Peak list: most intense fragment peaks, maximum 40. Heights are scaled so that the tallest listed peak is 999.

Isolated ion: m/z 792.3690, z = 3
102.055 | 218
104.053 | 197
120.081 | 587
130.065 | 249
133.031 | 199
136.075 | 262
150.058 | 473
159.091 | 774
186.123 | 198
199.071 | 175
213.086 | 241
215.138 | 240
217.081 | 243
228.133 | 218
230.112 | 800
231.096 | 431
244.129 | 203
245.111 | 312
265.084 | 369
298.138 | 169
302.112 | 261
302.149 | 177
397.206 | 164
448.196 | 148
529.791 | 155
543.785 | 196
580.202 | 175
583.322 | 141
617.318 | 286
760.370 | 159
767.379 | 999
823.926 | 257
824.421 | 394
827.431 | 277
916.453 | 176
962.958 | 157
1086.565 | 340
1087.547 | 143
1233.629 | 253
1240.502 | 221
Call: DTVLGHHGVGIFWNIYDWDM (firm)
Modifications: none
Monoisotopic mass: 2374.0841 Da
Error: +0.5 ppm
Cleavages seen: 10 of 19
Measured neutral mass: 2374.085 Da
Labelled peaks: 104.053 [Imm-M], 120.081 [Imm-F], 136.075 [Imm-Y], 150.058 [y1], 159.091 [Imm-W], 199.071 [b2-H2O], 217.081 [b2], 228.133 [internal NI], 265.084 [y2], 298.138 [b3-H2O], 302.112 [internal DW], 448.196 [internal FWN], 543.785 [b11²⁺], 580.202 [internal YDWD], 617.318 [b12²⁺], 760.370 [b7], 767.379 [b14²⁺], 823.926 [b15²⁺], 824.421 [b15²⁺ iso1], 916.453 [b9], 962.958 [b17²⁺], 1086.565 [b11], 1233.629 [b12]

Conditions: The sample was sourced from Blautia producta ATCC 27340 = DSM 2950. Sample conditions: strain: DSM 2950; genome: CP039126; material: cells; time: exponential phase; medium: YCFA; extract: low-molecular-weight fraction, basic depletion (ACN/TEAB). The protease used was trypsin. Peptides were fragmented with HCD.